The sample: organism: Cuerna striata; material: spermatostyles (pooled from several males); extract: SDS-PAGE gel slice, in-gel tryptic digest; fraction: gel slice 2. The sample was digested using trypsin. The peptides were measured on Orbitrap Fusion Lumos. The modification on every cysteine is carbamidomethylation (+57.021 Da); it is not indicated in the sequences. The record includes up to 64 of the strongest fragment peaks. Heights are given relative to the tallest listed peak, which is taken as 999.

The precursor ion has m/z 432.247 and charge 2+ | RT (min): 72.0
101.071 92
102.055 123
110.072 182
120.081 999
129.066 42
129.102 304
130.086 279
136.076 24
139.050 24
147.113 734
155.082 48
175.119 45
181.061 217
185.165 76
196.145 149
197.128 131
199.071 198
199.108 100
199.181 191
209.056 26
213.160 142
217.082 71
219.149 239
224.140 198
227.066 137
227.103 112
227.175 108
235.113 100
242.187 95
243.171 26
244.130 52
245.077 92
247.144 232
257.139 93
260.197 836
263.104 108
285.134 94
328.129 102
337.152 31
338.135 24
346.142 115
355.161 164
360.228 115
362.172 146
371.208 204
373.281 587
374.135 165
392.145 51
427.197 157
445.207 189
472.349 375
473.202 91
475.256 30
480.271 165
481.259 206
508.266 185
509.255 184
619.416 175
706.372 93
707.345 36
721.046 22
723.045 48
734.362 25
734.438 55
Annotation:
immonium F 120.081
y2 260.197
y1 147.113
y3 373.281
y4 472.349
y1-H2O 129.102
y1-NH3 130.086
internal FV-CO 219.149
internal FV 247.144
internal IL-CO 199.181
y5 619.416
b3-H2O 374.135
internal DFV 362.172
internal VI 213.160
b2-H2O 227.066
a1 102.055
internal FVI 360.228
internal DF 263.104
internal IL 227.175
y2-H2O 242.187
b2 245.077
b4-H2O 473.202
internal VI-CO 185.165
a2 217.082
y6 734.438
b3 392.145
internal DFVI 475.256
y2-NH3 243.171
Proposed peptide: EDFVILK
How sure: near certain
Modifications: none | Calculated mass: 862.4800 Da | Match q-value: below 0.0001 | Order taken from the database: none